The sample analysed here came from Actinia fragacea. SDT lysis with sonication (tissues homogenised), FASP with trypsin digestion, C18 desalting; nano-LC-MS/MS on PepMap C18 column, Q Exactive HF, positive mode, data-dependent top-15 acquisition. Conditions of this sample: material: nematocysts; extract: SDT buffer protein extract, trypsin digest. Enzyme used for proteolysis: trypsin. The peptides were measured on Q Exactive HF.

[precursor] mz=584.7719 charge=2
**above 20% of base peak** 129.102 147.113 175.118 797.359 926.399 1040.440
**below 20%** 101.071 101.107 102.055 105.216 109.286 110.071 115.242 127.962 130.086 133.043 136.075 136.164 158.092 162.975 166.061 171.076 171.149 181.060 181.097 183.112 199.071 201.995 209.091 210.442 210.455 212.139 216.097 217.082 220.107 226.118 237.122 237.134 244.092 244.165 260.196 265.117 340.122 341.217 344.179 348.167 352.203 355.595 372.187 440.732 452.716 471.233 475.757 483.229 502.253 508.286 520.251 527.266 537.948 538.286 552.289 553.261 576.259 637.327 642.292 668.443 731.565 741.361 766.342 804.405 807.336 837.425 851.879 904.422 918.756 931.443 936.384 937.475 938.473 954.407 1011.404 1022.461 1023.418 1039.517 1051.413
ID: KNEC[Carbamidomethyl]EGYIR, very strong
Mass error: -4.3 ppm
Share of listed intensity explained: 34%
Cleavages seen: 6 of 8
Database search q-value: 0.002
Precursor neutral mass: 1167.529 Da
Stretches of unproven order: G6-I8
Explained peaks: 175.118 is y1 | 508.286 is y4 | 637.327 is y5 | 797.359 is y6 | 926.399 is y7 | 1040.440 is y8 | 372.187 is b3 | 158.092 is y1-NH3 | 1023.418 is y8-NH3 | 226.118 is b2-NH3 | 101.107 is a1 | 576.259 is precursor-NH3^2 | 102.055 is Imm-E | 133.043 is Imm-C(cam) | 136.075 is Imm-Y